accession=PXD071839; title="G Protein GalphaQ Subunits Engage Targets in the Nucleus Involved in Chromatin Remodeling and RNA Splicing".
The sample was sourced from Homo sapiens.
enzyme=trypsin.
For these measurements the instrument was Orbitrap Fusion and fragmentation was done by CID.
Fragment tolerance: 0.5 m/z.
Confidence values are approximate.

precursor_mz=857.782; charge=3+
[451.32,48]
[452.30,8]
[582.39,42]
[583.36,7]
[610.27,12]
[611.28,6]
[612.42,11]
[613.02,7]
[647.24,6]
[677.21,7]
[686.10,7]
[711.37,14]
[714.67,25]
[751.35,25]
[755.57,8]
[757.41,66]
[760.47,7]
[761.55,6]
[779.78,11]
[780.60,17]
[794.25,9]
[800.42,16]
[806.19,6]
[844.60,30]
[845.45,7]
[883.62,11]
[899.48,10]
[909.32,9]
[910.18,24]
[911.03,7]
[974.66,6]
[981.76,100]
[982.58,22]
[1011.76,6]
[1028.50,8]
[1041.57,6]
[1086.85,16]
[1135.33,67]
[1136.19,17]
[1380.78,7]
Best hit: (ac)-MEPPLPVGAQPLATVEGMEMK(tmtpro)
Match confidence: 99%
Modified residues: acetylation on the N-terminus and a TMTpro tag on K21
Theoretical neutral mass: 2570.3119 Da
Backbone bonds with an ion: 10 of 20
Taxon: Homo sapiens
Observed mass: 2570.324 Da
Residues the ladder does not order: M1-E2, P4-L5, P6-V7, G8-Q10, P11-V15, G17-M18
Explained peaks:
  451.32 y1
  452.30 y1 isotope
  582.39 y2
  583.36 y2 isotope
  610.27 b5
  611.28 b5 isotope
  711.37 y3
  755.57 y11++
  883.62 y14++
  899.48 y5
  981.76 y16++
  1028.50 y6
  1086.85 y18++
  1135.33 y19++